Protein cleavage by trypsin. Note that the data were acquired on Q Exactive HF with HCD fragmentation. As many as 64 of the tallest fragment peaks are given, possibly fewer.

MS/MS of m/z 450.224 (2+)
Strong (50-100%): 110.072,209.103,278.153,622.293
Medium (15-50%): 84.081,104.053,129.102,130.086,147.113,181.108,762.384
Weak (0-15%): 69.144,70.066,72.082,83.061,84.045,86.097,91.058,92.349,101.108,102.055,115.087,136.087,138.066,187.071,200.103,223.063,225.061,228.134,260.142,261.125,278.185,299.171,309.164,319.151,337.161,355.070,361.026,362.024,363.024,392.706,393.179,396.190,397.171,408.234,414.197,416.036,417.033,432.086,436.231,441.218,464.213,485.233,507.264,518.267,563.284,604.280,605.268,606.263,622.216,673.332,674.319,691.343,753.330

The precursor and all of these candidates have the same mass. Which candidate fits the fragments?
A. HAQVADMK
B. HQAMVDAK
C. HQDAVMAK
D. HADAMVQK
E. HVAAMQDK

Best fit: A
b and y ion matches: 13 for A, 5 for B, 3 for C, 5 for D and 4 for E.

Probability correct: 0.99
Fragment annotation:
y1: 147.113
y2: 278.153
y3: 393.179
y4: 464.213
y5: 563.284
y6: 691.343
y7: 762.384
b2: 209.103
b3: 337.161
b4: 436.231
b5: 507.264
b6: 622.293
b7: 753.330
y1-18: 129.102
y1-17: 130.086
y2-18: 260.142
y2-17: 261.125
y6-18: 673.332
y6-17: 674.319
b3-18: 319.151
b6-18: 604.280
b6-17: 605.268
a2: 181.108
a3: 309.164
a4: 408.234
prec-18(2+): 441.218
internal-AD: 187.071
internal-AQ: 200.103
internal-QV: 228.134
internal-AQV: 299.171
internal-QVAD: 414.197
imm. V: 72.082
imm. Q-17: 84.045
imm. K-17: 84.081
imm. K: 101.108
imm. M: 104.053
imm. H: 110.072